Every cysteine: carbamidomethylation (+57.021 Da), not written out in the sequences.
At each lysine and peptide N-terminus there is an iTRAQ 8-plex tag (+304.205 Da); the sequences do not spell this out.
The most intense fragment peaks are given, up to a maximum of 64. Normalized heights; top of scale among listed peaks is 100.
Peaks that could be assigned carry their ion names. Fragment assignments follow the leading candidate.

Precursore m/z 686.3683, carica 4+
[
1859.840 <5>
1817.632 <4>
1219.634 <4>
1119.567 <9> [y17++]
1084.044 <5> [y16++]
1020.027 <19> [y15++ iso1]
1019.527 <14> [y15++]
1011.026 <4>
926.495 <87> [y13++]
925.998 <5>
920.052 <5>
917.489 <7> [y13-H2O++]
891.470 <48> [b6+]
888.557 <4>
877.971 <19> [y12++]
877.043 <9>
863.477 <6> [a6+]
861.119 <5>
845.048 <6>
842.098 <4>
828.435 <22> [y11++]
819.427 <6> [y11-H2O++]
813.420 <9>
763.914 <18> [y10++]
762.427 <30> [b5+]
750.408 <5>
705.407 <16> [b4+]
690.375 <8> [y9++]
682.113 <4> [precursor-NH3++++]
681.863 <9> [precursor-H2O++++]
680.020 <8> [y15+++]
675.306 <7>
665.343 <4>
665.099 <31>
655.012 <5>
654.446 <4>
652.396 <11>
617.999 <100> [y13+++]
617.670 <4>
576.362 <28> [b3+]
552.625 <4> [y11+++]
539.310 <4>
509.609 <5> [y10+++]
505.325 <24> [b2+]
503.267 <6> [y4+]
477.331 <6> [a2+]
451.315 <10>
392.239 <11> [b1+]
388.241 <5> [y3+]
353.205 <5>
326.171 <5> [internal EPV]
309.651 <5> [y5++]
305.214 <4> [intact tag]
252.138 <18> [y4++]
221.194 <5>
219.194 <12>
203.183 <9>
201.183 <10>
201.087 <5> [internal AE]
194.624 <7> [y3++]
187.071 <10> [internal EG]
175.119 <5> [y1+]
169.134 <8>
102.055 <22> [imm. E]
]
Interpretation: SLAEGEPVEFSIKEDDRGR [secure, 99%]
Monoisotopic mass: 2741.4445 Da
Precursor neutral mass: 2741.444 Da
Order not shown by the fragments: S11-E14, R17-G18

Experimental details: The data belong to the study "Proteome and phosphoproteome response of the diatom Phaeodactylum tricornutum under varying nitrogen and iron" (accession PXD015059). Sampled organism(s): Phaeodactylum tricornutum. The sample: material: cells; fraction: fraction 2. The mass spectrometer used for acquisition was LTQ Orbitrap Velos.